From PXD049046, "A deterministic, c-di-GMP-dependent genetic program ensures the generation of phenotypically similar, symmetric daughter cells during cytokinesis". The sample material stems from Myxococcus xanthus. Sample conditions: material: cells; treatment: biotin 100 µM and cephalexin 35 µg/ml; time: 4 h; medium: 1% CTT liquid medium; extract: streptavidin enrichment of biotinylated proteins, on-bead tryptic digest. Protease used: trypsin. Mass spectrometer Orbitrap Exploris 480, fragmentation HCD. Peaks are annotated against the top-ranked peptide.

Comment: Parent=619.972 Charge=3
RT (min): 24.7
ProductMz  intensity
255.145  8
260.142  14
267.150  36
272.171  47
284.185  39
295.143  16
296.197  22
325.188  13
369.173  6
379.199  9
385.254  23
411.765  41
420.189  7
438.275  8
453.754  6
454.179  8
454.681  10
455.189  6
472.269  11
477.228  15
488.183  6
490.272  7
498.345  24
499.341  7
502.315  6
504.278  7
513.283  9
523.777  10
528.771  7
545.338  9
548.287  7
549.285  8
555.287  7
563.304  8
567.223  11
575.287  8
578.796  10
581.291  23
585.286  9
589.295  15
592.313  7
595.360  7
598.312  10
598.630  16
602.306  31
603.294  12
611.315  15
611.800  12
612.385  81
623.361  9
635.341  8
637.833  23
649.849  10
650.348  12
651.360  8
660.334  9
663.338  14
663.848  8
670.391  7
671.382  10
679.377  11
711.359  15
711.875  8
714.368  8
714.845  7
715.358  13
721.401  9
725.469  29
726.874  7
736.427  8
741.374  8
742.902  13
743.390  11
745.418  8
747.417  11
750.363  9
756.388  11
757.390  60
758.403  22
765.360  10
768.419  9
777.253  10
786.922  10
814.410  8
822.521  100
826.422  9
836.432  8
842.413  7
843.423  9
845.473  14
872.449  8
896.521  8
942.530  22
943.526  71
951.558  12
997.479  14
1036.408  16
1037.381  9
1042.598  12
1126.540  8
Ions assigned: 272.171 = y2; 385.254 = y3; 498.345 = y4; 612.385 = y5; 725.469 = y6; 822.521 = y7; 411.765 = y7++; 951.558 = y8; 260.142 = b2; 454.179 = b7++; 1036.408 = b8; 567.223 = b9++; 842.413 = b14++; 255.145 = y2-NH3; 595.360 = y5-NH3; 711.359 = y12-NH3++; 325.188 = PLN internal; 438.275 = PLNL internal; 488.183 = PM[Oxidation]NE internal
Top hit: MKC[Carbamidomethyl]PM[Oxidation]NEEPLNLIPR
ID confidence: weak
Alternative assignments: M[Oxidation]KC[Carbamidomethyl]PMNEEPLNLIPR, very weak
The site of the modification is ambiguous.
Observed mass: 1856.894 Da